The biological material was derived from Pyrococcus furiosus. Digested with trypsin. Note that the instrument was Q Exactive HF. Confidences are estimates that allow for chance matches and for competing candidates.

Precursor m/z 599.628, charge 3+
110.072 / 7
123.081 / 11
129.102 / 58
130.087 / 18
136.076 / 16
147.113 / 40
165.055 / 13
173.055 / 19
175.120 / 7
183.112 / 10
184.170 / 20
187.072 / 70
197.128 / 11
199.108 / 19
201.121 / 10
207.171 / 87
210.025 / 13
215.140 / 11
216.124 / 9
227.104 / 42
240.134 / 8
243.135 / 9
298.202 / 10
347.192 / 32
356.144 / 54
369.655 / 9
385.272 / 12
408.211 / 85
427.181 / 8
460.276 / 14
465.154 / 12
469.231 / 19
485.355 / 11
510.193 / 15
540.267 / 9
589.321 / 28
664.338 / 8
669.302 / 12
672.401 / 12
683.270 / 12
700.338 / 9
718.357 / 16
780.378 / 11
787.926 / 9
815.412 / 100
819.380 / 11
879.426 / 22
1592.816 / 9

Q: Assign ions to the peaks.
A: 147.11 y1 +K, 347.19 y3 +AE, 460.28 y4 +I, 589.32 y5 +E, 718.36 y6 +E, 815.41 y7 +P, 408.21 y7 2+, 683.27 b5, 669.30 b11 2+, 129.10 y1-H2O, 130.09 y1-NH3, 356.14 internal PEE, 469.23 internal PEEI, 540.27 internal PEEIA, 136.08 Imm-Y

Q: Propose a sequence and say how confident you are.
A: DM[Oxidation]KYEVTVPEEIAEK (confidence 99%)

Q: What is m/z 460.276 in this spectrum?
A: m/z 460.276 represents y4, namely the last 4 residues (IAEK), charge 1+.

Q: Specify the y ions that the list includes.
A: y1, y3, y4, y5, y6 and y7.